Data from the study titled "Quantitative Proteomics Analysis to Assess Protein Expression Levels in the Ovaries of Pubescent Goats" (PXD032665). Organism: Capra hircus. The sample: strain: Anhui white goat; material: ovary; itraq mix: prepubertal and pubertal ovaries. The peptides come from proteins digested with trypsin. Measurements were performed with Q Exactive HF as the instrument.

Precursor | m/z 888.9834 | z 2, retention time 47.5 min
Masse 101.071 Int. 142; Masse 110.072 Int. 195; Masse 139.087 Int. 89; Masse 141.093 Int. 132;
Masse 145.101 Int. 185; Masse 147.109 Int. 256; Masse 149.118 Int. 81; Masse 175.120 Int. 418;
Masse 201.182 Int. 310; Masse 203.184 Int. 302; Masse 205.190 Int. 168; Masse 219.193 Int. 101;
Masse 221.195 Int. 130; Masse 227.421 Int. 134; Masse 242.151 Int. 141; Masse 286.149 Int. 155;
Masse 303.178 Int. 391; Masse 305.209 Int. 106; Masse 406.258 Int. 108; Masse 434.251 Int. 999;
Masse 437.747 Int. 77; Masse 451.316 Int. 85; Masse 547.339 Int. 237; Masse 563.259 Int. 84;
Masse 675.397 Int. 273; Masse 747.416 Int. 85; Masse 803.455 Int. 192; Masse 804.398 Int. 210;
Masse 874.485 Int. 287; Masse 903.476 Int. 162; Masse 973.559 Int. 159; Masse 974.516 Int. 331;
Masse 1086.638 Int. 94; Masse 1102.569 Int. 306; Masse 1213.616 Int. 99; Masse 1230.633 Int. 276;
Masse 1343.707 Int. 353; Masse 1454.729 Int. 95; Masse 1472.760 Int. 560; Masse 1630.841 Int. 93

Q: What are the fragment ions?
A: 175.120 is y1 | 303.178 is y2 | 563.259 is y4 | 804.398 is y6 | 903.476 is y7 | 974.516 is y8 | 1102.569 is y9 | 1230.633 is y10 | 1343.707 is y11 | 434.251 is b1 | 547.339 is b2 | 675.397 is b3 | 803.455 is b4 | 874.485 is b5 | 973.559 is b6 | 1086.638 is b7 | 286.149 is y2-NH3 | 1213.616 is y10-NH3 | 406.258 is a1 | 242.151 is internal LQ | 101.071 is imm Q

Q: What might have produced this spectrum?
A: (+304.21)-ELQQAVLQMEQR (0.99)

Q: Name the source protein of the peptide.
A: Nucleobindin-1 (NUCB1, A0A452EIH8), residues 399 to 410 (not unique: other genes encoding it, 1).